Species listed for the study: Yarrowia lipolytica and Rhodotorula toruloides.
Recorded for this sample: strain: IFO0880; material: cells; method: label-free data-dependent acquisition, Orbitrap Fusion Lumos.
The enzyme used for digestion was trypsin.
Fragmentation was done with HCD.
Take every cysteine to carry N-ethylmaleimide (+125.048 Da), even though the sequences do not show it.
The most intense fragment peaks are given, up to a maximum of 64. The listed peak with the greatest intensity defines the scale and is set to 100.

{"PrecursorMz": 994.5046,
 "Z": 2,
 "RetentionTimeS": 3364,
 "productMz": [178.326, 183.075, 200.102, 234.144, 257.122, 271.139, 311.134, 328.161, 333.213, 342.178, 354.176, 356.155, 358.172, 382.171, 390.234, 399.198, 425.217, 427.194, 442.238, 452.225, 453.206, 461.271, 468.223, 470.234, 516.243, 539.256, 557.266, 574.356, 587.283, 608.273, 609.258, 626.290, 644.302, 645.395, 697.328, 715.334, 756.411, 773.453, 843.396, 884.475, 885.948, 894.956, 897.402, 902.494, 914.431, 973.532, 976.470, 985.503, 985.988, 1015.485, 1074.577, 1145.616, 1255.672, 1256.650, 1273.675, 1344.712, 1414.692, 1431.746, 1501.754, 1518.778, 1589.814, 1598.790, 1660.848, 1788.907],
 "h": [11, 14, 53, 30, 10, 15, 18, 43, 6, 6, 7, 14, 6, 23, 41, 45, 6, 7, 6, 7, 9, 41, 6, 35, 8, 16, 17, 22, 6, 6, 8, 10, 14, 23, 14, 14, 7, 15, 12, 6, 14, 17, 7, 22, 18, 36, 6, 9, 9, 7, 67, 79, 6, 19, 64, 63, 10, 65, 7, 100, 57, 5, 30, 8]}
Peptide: AQQAASSAQATAQ[+0.9840]QALAGVSK 0.98
Modified residues: deamidation on Q13 | Chemical formula: C81H138N26O32 | Calculated monoisotopic mass: 1986.9970 Da | Precursor mass error: -1.2 ppm | Share of listed intensity explained: 92% | Bond coverage: 18 of 20 | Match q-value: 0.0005 | Stretches of unproven order: A1-Q2, S20-K21
Peak labels:
183.08	b2-NH3+
200.10	b2+
234.14	y2+
257.12	int(QQ)
271.14	int(QAA)
311.13	b3-NH3+
328.16	b3+
333.21	y3+
358.17	int(QAAS)
382.17	b4-NH3+
390.23	y4+
399.20	b4+
442.24	a5+
452.23	b5-H2O+
453.21	b5-NH3+
461.27	y5+
470.23	b5+
539.26	b6-H2O+
557.27	b6+
574.36	y6+
626.29	b7-H2O+
644.30	b7+
645.40	y7+
697.33	b8-H2O+
715.33	b8+
773.45	y8+
843.40	b9+
884.48	y9-H2O+
885.95	y19-H2O++
894.96	y19++
897.40	b10-NH3+
902.49	y9+
914.43	b10+
973.53	y10+
985.50	precursor-H2O++
985.99	precursor-NH3++
1015.49	b11+
1074.58	y11+
1145.62	y12+
1255.67	y13-H2O+
1256.65	y13-NH3+
1273.68	y13+
1344.71	y14+
1431.75	y15+
1501.75	y16-NH3+
1518.78	y16+
1589.81	y17+
1598.79	b17+
1660.85	y18+
1788.91	y19+